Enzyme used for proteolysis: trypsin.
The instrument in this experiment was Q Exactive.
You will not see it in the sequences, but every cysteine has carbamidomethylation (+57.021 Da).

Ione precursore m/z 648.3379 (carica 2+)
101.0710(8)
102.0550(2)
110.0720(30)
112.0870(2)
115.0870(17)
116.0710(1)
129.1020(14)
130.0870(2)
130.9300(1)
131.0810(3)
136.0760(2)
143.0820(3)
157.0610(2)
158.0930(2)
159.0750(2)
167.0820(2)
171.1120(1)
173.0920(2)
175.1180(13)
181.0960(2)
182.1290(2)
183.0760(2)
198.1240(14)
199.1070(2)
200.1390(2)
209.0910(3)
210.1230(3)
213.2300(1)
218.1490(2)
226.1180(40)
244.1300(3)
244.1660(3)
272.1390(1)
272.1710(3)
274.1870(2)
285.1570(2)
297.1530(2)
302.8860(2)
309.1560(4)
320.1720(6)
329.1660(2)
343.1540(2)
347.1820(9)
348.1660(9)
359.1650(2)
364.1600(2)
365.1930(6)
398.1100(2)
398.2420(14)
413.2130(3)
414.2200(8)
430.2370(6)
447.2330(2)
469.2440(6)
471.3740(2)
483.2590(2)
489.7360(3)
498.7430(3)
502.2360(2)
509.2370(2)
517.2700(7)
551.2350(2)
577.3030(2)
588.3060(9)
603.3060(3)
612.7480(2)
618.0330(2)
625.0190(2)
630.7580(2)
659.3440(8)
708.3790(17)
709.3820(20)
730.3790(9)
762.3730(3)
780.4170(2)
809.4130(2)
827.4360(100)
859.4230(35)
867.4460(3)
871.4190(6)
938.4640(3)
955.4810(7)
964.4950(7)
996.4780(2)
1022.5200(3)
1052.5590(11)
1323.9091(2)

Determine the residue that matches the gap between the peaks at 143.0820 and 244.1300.
The gap equals 101.0480 and corresponds to threonine (T), which has a residue mass of 101.0477.

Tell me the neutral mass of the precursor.
1294.661 Da; that is (m/z − 1.00728) times 2.

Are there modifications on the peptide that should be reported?
Negative.

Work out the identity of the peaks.
175.1180 → y1
430.2370 → y4
517.2700 → y5
588.3060 → y6
659.3440 → y7
730.3790 → y8
827.4360 → y9
414.2200 → y9^2
955.4810 → y10
1052.5590 → y11
577.3030 → y12^2
143.0820 → b2
244.1300 → b3
469.2440 → b5
708.3790 → b8
158.0930 → y1-NH3
413.2130 → y4-NH3
809.4130 → y9-H2O
938.4640 → y10-NH3
226.1180 → b3-H2O
762.3730 → b9-NH3
115.0870 → a2
131.0810 → AS-CO internal
159.0750 → AS internal
171.1120 → TP-CO internal
173.0920 → AT internal
181.0960 → TP-H2O internal
199.1070 → TP internal
297.1530 → QPA internal
101.0710 → imm(Q)
112.0870 → imm(R-NH3)

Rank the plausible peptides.
- AATPQPAAASPASR | firm

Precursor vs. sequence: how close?
Using the theoretical m/z of 648.3388, one obtains an error of -1.3 ppm.

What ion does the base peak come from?
The peak at m/z 827.4360 is y9: the last 9 residues (PAAASPASR), charge 1+.

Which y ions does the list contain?
y1, y4, y5, y6, y7, y8, y9, y10, y11 and y12.